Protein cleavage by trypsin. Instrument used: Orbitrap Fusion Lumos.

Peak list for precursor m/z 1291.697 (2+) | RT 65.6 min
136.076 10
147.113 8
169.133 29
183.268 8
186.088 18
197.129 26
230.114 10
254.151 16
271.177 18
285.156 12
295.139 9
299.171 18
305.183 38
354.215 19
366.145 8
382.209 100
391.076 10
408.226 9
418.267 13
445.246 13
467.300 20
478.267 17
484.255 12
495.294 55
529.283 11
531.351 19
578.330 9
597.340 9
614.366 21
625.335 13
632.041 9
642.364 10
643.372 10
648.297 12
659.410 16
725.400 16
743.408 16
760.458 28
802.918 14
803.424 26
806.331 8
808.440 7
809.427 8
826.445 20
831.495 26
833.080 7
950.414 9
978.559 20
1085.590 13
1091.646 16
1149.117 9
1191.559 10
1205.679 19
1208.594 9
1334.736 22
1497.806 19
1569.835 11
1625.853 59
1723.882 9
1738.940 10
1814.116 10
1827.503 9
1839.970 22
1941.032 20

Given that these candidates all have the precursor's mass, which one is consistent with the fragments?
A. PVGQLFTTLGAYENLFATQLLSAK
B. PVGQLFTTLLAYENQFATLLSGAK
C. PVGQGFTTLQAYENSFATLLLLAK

A
b and y ion matches: 23 for A, 12 for B and 4 for C.

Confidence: 99%
Assigned peaks: 136.076 imm Y | 147.113 y1 | 169.133 a2 | 186.088 internal GQ | 197.129 b2 | 230.114 internal TQ | 254.151 b3 | 285.156 internal VGQ | 299.171 internal GQL | 305.183 y3 | 354.215 a4 | 382.209 b4 | 418.267 y4 | 467.300 a5 | 478.267 b5-NH3 | 495.294 b5 | 531.351 y5 | 614.366 a6 | 625.335 b6-NH3 | 642.364 b6 | 659.410 y6 | 725.400 b7-H2O | 743.408 b7 | 760.458 y7 | 826.445 b8-H2O | 831.495 y8 | 978.559 y9 | 1085.590 b11 | 1091.646 y10 | 1205.679 y11 | 1334.736 y12 | 1497.806 y13 | 1625.853 y15 | 1738.940 y16 | 1839.970 y17 | 1941.032 y18